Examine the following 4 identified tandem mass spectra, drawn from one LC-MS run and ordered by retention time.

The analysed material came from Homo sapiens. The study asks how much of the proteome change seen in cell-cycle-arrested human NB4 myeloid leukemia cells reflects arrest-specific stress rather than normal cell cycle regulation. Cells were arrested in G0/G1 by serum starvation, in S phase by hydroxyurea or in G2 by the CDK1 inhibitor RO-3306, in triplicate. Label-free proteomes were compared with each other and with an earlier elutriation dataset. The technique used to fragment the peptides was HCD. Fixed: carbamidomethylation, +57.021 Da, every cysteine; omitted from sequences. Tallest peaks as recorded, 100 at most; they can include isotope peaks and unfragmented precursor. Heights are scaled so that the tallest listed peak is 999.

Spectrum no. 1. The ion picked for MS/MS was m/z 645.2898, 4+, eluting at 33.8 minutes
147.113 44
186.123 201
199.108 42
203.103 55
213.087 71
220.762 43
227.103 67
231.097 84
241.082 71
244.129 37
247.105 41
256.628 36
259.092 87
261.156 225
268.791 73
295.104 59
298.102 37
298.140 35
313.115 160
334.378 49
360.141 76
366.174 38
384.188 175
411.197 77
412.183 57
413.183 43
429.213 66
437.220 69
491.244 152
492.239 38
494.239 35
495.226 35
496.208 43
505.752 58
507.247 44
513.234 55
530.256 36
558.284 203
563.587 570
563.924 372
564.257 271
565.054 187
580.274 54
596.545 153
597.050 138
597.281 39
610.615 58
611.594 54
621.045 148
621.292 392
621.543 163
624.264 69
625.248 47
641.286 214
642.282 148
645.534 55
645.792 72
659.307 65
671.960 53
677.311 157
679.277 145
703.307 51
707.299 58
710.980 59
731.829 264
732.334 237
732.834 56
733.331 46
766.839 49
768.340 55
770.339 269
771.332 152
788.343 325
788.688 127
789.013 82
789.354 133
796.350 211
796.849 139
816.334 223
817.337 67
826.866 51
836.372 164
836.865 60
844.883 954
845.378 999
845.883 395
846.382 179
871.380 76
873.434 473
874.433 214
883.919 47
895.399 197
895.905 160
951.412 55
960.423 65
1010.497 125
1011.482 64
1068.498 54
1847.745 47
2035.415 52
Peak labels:
mz,ion
147.113,y1 +K
261.156,y2 +N
491.244,y4 +TE
677.311,y6 +AD
873.434,y8 +PV
437.220,y8^2
1010.497,y9 +H
505.752,y9^2
703.307,y12^2 +EEH
731.829,y13^2 +G
796.350,y14^2 +E
844.883,y15^2 +P
563.587,y15^3
895.399,y16^2 +T
597.281,y16^3
429.213,b4
530.256,b5 +T
659.307,b6 +E
788.343,b7 +E
244.129,y2-17
836.372,y15-17^2
951.412,y17-17^2
313.115,b3-17
411.197,b4-18
412.183,b4-17
513.234,b5-17
641.286,b6-18
770.339,b7-18
771.332,b7-17
871.380,b8-18
199.108,int. TP
203.103,int. TE-28
213.087,int. TE-18
227.103,int. PE
231.097,int. TE
241.082,int. EE-18
259.092,int. EE
360.141,int. TEE
563.924,y15^3 M+1
564.257,y15^3 M+2
732.334,y13^2 M+1
732.834,y13^2 M+2
733.331,y13^2 M+3
789.354,b7 M+1
796.849,y14^2 M+1
845.378,y15^2 M+1
845.883,y15^2 M+2
846.382,y15^2 M+3
874.433,y8 M+1
895.905,y16^2 M+1
Proposed peptides:
#1 QSNVTEETPEGEEHHPVADTENK selected as M+1 [90%]

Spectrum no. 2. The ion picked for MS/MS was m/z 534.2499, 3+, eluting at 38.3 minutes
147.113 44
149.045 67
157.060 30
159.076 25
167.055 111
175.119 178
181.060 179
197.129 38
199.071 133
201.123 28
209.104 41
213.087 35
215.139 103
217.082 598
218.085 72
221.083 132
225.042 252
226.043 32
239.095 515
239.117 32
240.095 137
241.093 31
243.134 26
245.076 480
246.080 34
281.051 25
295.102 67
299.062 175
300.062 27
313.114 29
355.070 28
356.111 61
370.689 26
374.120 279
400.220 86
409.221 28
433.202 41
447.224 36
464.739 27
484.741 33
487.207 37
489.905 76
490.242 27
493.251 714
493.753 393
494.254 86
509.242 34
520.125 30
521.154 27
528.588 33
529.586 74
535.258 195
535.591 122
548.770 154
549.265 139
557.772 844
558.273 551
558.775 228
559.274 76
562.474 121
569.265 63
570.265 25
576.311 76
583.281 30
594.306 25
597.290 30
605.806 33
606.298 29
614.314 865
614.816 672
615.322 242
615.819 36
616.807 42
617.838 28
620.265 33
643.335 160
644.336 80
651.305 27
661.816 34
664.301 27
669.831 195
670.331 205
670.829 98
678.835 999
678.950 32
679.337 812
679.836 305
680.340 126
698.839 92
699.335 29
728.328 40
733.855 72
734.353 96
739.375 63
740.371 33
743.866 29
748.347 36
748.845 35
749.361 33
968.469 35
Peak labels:
mz,ion
175.119,y1 +R
409.221,y3 +SF
643.335,y5 +PH
400.220,y6^2 +R
464.739,y7^2 +E
493.251,y8^2 +G
557.772,y9^2 +E
614.314,y10^2 +L
678.835,y11^2 +E
245.076,b2 +DE
374.120,b3 +E
487.207,b4 +L
968.469,y8-17
484.741,y8-17^2
548.770,y9-18^2
605.806,y10-17^2
669.831,y11-18^2
734.353,y12-18^2
356.111,b3-18
217.082,a2
215.139,int. EL-28
243.134,int. EL
218.085,a2 M+1
246.080,b2 M+1
493.753,y8^2 M+1
494.254,y8^2 M+2
558.273,y9^2 M+1
558.775,y9^2 M+2
559.274,y9^2 M+3
614.816,y10^2 M+1
615.322,y10^2 M+2
615.819,y10^2 M+3
644.336,y5 M+1
670.331,y11-18^2 M+1
670.829,y11-18^2 M+2
679.337,y11^2 M+1
679.836,y11^2 M+2
680.340,y11^2 M+3
Proposed peptides:
#1 DEELEGERPHSFR [99%]

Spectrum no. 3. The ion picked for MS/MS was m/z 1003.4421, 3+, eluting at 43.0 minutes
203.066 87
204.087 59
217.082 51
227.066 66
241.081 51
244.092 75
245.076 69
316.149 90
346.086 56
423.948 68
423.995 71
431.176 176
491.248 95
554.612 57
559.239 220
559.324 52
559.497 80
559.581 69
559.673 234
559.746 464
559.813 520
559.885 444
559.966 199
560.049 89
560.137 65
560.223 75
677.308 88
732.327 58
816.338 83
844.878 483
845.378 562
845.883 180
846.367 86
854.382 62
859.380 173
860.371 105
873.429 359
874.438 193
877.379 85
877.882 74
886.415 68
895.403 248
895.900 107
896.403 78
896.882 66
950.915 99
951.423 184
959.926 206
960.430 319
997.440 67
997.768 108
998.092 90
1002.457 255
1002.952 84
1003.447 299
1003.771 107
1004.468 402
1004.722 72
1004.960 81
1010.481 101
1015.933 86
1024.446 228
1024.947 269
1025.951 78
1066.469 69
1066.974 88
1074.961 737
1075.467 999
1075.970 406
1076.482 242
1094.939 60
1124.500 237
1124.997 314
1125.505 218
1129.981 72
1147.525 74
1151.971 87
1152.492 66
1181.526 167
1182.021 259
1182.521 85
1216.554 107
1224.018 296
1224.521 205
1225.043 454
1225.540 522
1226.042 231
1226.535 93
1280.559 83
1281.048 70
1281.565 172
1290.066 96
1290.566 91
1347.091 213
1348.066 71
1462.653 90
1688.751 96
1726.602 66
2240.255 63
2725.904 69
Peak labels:
mz,ion
491.248,y4
677.308,y6 +AD
873.429,y8 +PV
1010.481,y9 +H
1462.653,y13
1688.751,y15 +PE
844.878,y15^2
895.403,y16^2 +T
959.926,y17^2 +E
1024.446,y18^2 +E
1074.961,y19^2 +T
1124.500,y20^2 +V
1181.526,y21^2 +N
1225.043,y22^2 +S
203.066,b2 +SD
316.149,b3 +L
431.176,b4 +D
559.239,b5 +Q
859.380,b8 +SNV
960.430,b9 +T
950.915,y17-18^2
951.423,y17-17^2
1015.933,y18-17^2
1066.469,y19-17^2
1280.559,y23-17^2
997.440,p-17^3
217.082,int. DT
244.092,int. DQ
845.378,y15^2 M+1
845.883,y15^2 M+2
874.438,y8 M+1
895.900,y16^2 M+1
896.403,y16^2 M+2
997.768,p-17^3 M+1
1024.947,y18^2 M+1
1066.974,y19-17^2 M+1
1075.467,y19^2 M+1
1075.970,y19^2 M+2
1124.997,y20^2 M+1
1125.505,y20^2 M+2
1182.021,y21^2 M+1
1182.521,y21^2 M+2
1225.540,y22^2 M+1
1226.042,y22^2 M+2
1226.535,y22^2 M+3
Proposed peptides:
#1 SDLDQSNVTEETPEGEEHHPVADTENK selected as M+1 [90%]

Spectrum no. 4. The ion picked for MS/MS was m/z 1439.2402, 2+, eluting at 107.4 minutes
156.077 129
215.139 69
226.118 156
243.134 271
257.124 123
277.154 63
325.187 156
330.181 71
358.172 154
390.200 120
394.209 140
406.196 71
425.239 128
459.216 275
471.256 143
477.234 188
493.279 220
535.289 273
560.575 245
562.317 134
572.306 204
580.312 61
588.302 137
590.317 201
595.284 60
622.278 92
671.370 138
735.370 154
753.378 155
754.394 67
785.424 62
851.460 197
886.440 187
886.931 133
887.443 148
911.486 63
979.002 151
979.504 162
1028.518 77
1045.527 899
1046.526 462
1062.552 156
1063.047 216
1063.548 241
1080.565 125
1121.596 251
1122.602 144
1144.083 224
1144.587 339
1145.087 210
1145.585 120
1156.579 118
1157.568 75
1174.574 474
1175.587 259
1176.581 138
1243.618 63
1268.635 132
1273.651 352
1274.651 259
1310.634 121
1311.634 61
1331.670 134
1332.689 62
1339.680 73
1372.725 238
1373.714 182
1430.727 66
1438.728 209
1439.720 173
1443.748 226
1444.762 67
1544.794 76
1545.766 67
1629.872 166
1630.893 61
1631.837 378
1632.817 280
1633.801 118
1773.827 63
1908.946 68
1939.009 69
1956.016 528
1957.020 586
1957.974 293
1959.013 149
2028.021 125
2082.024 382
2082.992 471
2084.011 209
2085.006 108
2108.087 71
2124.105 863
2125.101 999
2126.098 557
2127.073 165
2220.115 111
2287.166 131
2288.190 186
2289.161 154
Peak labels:
mz,ion
156.077,y1 +H
257.124,y2 +T
358.172,y3 +T
471.256,y4 +L
671.370,y6 +SI
785.424,y7 +N
1045.527,y9 +PY
1174.574,y10 +E
1273.651,y11 +V
1372.725,y12 +V
1443.748,y13 +A
1544.794,y14 +T
1631.837,y15 +S
1956.016,y18 +PQV
2124.105,y20 +PA
1062.552,y20^2
2287.166,y21 +Y
1144.083,y21^2
243.134,b2 +LE
390.200,b3 +F
477.234,b4 +S
590.317,b5 +I
753.378,b6 +Y
1028.518,y9-17
1156.579,y10-18
1157.568,y10-17
1939.009,y18-17
459.216,b4-18
572.306,b5-18
735.370,b6-18
215.139,a2
226.118,int. PQ
277.154,int. IY
325.187,int. PQV
394.209,int. PAPQ
425.239,int. VVEP
493.279,int. PAPQV
580.312,int. PAPQVS
1046.526,y9 M+1
1063.047,y20^2 M+1
1063.548,y20^2 M+2
1144.587,y21^2 M+1
1145.087,y21^2 M+2
1145.585,y21^2 M+3
1175.587,y10 M+1
1176.581,y10 M+2
1274.651,y11 M+1
1444.762,y13 M+1
1957.020,y18 M+1
2125.101,y20 M+1
2126.098,y20 M+2
Proposed peptides:
#1 LEFSIYPAPQVSTAVVEPYNSILTTH selected as M+1 [90%]